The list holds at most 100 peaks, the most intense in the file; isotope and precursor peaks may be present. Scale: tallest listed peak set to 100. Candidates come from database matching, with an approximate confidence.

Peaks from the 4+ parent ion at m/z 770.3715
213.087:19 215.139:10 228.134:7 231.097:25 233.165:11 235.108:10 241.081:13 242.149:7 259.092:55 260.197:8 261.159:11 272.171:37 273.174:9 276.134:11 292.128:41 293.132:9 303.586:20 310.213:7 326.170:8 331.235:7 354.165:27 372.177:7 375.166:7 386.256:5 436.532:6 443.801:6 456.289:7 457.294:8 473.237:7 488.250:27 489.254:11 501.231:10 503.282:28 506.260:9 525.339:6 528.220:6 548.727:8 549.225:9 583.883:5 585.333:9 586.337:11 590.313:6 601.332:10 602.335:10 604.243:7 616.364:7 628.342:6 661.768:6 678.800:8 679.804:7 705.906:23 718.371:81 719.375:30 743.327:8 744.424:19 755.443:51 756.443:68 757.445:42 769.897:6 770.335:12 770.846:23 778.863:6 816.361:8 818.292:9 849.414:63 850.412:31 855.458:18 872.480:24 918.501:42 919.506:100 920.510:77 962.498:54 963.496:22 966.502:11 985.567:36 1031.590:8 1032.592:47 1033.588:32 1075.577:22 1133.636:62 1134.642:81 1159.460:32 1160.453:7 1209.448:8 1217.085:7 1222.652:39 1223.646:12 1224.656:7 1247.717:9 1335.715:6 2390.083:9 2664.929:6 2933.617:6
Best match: EELFQGDAFHQSDTHIFIIMGASGDLAK with an M+1 precursor, 0.90
Modifications: none
Calculated mass: 3076.4600 Da
Intensity explained: 29%
Backbone bonds with an ion: 10 of 27
Protein match: Glucose-6-phosphate 1-dehydrogenase (G6PD, P11413)
Location: 18-45
Taxon: Homo sapiens
Precursor neutral mass: 3077.457 Da (M+1 peak)
Order taken from the database: F4-I16, G21-A22, G24-D25, L26-K28
Explained peaks:
m/z 231.097: a(2)+
m/z 241.081: b(2)-H2O+
m/z 259.092: b(2)+
m/z 331.235: y(3)+
m/z 354.165: b(3)-H2O+
m/z 372.177: b(3)+
m/z 473.237: y(10)-NH3++
m/z 501.231: b(4)-H2O+
m/z 503.282: y(5)+
m/z 590.313: y(6)+
m/z 718.371: y(8)+
m/z 719.375: y(8)+ M+1
m/z 849.414: y(9)+
m/z 850.412: y(9)+ M+1
m/z 962.498: y(10)+
m/z 963.496: y(10)+ M+1
m/z 1075.577: y(11)+
m/z 1222.652: y(12)+
m/z 1223.646: y(12)+ M+1
m/z 1224.656: y(12)+ M+2

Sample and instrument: Source species: Homo sapiens. Conditions of this sample: strain: primary adipose-derived stem cells; medium: StemPro E8 serum- and albumin-free medium; time: 24 h preconditioning; method: nanoUPLC C18 reversed phase, Q Exactive Plus, positive mode, label-free. The sample was digested using trypsin. Precursor fragmentation: HCD.